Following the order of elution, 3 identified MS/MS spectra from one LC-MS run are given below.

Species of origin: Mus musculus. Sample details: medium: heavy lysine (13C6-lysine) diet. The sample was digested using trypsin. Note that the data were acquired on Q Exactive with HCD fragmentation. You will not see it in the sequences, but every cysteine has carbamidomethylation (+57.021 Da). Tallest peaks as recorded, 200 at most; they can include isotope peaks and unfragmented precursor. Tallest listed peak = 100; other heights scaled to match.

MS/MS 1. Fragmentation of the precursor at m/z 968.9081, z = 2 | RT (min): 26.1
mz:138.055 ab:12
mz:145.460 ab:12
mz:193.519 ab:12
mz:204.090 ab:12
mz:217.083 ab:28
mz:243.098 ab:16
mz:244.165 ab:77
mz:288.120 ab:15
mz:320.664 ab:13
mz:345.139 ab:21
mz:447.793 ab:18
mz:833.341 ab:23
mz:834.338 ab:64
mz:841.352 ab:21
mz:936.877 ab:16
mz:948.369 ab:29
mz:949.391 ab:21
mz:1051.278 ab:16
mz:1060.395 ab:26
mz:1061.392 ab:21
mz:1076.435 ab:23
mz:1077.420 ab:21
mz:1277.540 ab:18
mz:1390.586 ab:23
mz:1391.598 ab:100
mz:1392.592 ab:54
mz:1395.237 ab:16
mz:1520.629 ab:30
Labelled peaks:
- b2, 217.083
- y2, 244.165
- b3, 288.120
- b4, 345.139
- y7, 833.341
- y7 M+1, 834.338
- b10-H2O, 841.352
- y8, 948.369
- y9, 1076.435
- y13, 1390.586
- y13 M+1, 1391.598
- y13 M+2, 1392.592
Ranked matches:
#1 SEAGAEGGTVQN[Deamidated]GCQDEPK with an M+2 precursor 0.85
Modified residues: deamidation on N12 | Molecular formula: C75H119N23O35S | Backbone bonds with an ion: 8 of 18 | Precursor neutral mass: 1935.802 Da (M+2 peak)

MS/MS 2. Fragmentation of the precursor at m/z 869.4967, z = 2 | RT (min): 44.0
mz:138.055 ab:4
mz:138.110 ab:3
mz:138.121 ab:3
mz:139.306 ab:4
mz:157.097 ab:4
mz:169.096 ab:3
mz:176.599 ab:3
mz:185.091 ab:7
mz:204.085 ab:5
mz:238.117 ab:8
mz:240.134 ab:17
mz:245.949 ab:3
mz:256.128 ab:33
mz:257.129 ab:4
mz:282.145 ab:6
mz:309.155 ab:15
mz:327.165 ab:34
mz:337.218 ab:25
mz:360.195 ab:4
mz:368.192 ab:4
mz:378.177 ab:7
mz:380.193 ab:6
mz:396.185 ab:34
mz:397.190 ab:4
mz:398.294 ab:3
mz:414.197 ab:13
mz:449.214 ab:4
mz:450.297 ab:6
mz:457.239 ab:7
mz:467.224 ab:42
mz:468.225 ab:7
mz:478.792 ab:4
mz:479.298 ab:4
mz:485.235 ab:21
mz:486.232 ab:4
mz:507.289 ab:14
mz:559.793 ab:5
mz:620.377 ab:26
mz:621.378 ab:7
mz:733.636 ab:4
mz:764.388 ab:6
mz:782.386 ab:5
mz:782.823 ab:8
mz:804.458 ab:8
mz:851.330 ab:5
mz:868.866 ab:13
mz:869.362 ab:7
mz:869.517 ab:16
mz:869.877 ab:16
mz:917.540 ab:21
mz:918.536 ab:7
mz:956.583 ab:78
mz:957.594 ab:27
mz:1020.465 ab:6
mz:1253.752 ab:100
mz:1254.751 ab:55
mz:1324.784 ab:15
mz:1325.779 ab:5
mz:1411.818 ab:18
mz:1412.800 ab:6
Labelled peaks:
- a2, 157.097
- internal PA, 169.096
- b2, 185.091
- b3-H2O, 238.117
- internal PAA, 240.134
- b3, 256.128
- b3 M+1, 257.129
- b4-H2O, 309.155
- b4, 327.165
- y3, 337.218
- b5-H2O, 396.185
- b5-H2O M+1, 397.190
- b5, 414.197
- y4, 450.297
- a6, 457.239
- b6-H2O, 467.224
- b6-H2O M+1, 468.225
- y10^2, 478.792
- y10^2 M+1, 479.298
- b6, 485.235
- internal PPAAAV, 507.289
- b9-H2O, 764.388
- y10, 956.583
- y10 M+1, 957.594
- y13, 1253.752
- y13 M+1, 1254.751
- y14, 1324.784
- y14 M+1, 1325.779
- y15, 1411.818
Ranked matches:
#1 SPAASAPSLPPAAAVLPSK[Label:13C(6)] 0.90
Modified residues: a heavy SILAC label on K19 | Molecular formula: C72[13C]6H130N20O24 | Error: +1.2 ppm | Backbone bonds with an ion: 8 of 18 | Precursor neutral mass: 1736.979 Da

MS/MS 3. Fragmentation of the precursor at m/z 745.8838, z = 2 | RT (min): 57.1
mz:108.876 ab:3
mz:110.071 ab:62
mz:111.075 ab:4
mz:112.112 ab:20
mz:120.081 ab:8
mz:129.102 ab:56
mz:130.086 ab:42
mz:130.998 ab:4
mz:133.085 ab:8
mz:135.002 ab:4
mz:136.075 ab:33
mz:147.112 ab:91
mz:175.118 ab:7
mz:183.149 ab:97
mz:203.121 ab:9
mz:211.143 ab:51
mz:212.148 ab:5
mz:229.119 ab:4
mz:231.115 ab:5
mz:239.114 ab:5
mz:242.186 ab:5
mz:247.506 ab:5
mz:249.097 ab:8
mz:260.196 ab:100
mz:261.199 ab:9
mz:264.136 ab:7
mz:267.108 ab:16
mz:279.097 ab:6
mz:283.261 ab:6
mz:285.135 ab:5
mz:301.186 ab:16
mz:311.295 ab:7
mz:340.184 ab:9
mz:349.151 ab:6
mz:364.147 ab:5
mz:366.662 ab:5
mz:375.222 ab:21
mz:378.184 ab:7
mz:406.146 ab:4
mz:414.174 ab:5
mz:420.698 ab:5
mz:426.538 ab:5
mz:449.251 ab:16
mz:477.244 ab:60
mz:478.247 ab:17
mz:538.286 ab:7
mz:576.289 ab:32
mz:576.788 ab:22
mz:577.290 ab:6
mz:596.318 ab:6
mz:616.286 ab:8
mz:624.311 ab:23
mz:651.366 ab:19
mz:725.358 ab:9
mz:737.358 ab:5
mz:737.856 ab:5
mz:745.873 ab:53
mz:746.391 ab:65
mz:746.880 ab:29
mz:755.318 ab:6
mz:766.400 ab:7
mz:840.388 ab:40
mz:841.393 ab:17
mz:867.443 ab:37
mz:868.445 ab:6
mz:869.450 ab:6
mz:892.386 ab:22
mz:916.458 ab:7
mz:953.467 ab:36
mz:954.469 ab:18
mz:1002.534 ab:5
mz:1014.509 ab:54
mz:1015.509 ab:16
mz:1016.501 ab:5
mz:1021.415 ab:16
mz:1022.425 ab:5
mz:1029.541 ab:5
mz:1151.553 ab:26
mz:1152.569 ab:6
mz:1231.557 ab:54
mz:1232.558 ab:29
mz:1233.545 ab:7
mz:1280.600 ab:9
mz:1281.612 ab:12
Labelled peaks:
- imm. H, 110.071
- imm. H M+1, 111.075
- imm. F, 120.081
- y1-H2O, 129.102
- y1-NH3, 130.086
- imm. Y, 136.075
- y1, 147.112
- a2, 183.149
- b2, 211.143
- b2 M+1, 212.148
- internal DL, 229.119
- internal EH-CO, 239.114
- y2-H2O, 242.186
- internal EH-H2O, 249.097
- y2, 260.196
- y2 M+1, 261.199
- internal EH, 267.108
- internal YD, 279.097
- internal HF, 285.135
- b3, 340.184
- internal FTD, 364.147
- y3, 375.222
- internal EHF, 414.174
- b7^2, 420.698
- a4, 449.251
- b4, 477.244
- b4 M+1, 478.247
- y4, 538.286
- y9^2, 576.289
- y9^2 M+1, 576.788
- y9^2 M+2, 577.290
- a5, 596.318
- b10^2, 616.286
- b5, 624.311
- y5, 651.366
- b6, 725.358
- prec-NH3^2, 737.358
- prec-NH3^2 M+1, 737.856
- prec^2, 745.873
- y6, 766.400
- b7, 840.388
- b7 M+1, 841.393
- y7, 867.443
- y7 M+1, 868.445
- y7 M+2, 869.450
- b8, 953.467
- b8 M+1, 954.469
- y8, 1014.509
- y8 M+1, 1015.509
- b10, 1231.557
- b10 M+1, 1232.558
- y10, 1280.600
- y10 M+1, 1281.612
Ranked matches:
#1 [Delta:H(2)C(2)]-ALEHFTDLYDIK 0.85
Modified residues: an acetaldehyde adduct on the N-terminus | Error: +5.2 ppm | Backbone bonds with an ion: 10 of 11 | Precursor neutral mass: 1489.753 Da